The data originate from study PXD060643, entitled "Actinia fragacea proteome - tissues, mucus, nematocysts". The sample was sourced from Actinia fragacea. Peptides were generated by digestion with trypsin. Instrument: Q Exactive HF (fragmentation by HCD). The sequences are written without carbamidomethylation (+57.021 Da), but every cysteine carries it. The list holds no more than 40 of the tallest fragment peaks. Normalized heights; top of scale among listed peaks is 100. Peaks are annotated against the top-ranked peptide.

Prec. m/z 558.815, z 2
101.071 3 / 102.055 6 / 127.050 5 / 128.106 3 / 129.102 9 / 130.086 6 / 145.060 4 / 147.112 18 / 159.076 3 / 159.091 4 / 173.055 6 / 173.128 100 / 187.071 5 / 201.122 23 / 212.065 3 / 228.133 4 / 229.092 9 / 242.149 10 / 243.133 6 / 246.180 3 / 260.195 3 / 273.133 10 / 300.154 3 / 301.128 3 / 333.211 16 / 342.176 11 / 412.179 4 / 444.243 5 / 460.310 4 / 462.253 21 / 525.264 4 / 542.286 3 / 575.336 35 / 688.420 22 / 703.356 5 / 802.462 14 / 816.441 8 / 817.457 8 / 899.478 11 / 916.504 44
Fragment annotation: y1 147.112, y2 246.180, y3 333.211, y4 462.253, y5 575.336, y6 688.420, y7 802.462, y8 916.504, b2 201.122, b5 542.286, y1-H2O 129.102, y1-NH3 130.086, y4-H2O 444.243, y8-NH3 899.478, b4-NH3 412.179, b5-NH3 525.264, a2 173.128, internal LN 228.133, internal NN 229.092, internal IE 243.133, internal LNN 342.176, Imm-E 102.055
Candidate sequences:
#1 SLNNLIESVK: 0.99
Mods: none
Theoretical neutral mass: 1115.6186 Da
Bonds covered: 8 of 9
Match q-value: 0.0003
Neutral mass: 1115.615 Da